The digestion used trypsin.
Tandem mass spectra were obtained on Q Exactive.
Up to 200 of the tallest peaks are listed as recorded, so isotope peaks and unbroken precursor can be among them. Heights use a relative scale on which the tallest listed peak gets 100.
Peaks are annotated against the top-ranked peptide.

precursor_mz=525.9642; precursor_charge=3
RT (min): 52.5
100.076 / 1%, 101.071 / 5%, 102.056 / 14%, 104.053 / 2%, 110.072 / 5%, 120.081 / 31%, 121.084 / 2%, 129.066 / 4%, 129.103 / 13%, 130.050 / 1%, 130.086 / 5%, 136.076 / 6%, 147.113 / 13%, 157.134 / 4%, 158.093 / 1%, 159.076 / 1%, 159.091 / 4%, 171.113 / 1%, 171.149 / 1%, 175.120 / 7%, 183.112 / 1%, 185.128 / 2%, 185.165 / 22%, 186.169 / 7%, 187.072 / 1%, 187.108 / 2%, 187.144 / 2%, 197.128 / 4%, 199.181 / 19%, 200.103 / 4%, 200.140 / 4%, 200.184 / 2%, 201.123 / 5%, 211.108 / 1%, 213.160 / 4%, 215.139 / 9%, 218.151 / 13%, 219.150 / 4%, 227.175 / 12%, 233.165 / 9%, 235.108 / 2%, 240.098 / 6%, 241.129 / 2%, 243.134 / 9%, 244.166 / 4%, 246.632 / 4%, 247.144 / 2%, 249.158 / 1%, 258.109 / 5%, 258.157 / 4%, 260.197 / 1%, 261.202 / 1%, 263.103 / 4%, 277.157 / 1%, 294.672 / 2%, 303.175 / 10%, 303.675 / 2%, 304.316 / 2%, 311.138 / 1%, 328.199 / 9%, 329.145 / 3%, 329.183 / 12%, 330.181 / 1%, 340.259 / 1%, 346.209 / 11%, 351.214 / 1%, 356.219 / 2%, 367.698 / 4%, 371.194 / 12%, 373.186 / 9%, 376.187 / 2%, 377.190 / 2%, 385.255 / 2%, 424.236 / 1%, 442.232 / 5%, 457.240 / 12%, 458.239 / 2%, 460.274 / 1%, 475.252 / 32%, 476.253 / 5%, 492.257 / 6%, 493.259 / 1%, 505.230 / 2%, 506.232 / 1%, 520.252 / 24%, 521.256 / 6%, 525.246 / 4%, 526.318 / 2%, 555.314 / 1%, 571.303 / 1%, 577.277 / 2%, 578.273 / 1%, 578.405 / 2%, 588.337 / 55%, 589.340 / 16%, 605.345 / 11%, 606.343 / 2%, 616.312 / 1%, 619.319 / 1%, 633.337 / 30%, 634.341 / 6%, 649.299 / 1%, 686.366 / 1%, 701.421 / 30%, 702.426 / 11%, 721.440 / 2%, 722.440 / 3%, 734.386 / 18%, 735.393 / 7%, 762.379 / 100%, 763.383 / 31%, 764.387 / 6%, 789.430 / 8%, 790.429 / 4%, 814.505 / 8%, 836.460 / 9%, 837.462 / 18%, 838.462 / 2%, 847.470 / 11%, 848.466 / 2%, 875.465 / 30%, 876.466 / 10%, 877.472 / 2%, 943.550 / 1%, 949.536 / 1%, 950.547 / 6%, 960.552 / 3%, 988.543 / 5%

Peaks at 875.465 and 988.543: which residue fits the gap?
The gap is 113.078, which matches leucine or isoleucine (L/I), residue mass 113.084.

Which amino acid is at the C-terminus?
Lysine (K)

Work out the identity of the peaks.
147.113 -> y1 +K; 218.151 -> y2 +A; 346.209 -> y3 +Q; 475.252 -> y4 +E; 588.337 -> y5 +I; 294.672 -> y5++; 701.421 -> y6 +I; 351.214 -> y6++; 814.505 -> y7 +I; 943.550 -> y8 +E; 258.157 -> b2 +TR; 373.186 -> b3 +D; 520.252 -> b4 +F; 633.337 -> b5 +L; 762.379 -> b6 +E; 875.465 -> b7 +I; 988.543 -> b8 +I; 129.103 -> y1-H2O; 130.086 -> y1-NH3; 200.140 -> y2-H2O; 201.123 -> y2-NH3; 328.199 -> y3-H2O; 329.183 -> y3-NH3; 457.240 -> y4-H2O; 241.129 -> b2-NH3; 616.312 -> b5-NH3; 492.257 -> a4; 605.345 -> a5; 734.386 -> a6; 847.470 -> a7; 960.552 -> a8; 199.181 -> internal-II-CO; 200.103 -> internal-QA; 215.139 -> internal-LE-CO; 227.175 -> internal-II; 235.108 -> internal-DF-CO; 240.098 -> internal-EQ-H2O; 243.134 -> internal-LE; 258.109 -> internal-EQ; 263.103 -> internal-DF; 311.138 -> internal-EQA-H2O; 329.145 -> internal-EQA; 340.259 -> internal-III; 356.219 -> internal-LEI; 371.194 -> internal-IEQ; 376.187 -> internal-DFL; 442.232 -> internal-IEQA; 505.230 -> internal-DFLE; 101.071 -> Imm-Q; 102.056 -> Imm-E; 120.081 -> Imm-F; 121.084 -> Imm-F iso1; 200.184 -> internal-II-CO iso1; 458.239 -> y4-H2O iso1; 476.253 -> y4 iso1; 493.259 -> a4 iso1; 521.256 -> b4 iso1; 589.340 -> y5 iso1; 606.343 -> a5 iso1; 634.341 -> b5 iso1; 702.426 -> y6 iso1; 735.393 -> a6 iso1; 763.383 -> b6 iso1; 764.387 -> b6 iso2; 848.466 -> a7 iso1; 876.466 -> b7 iso1; 877.472 -> b7 iso2

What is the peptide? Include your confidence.
TRDFLEIIIEQAK [secure, 99%]

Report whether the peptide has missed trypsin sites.
1, on the C-terminal side of R2.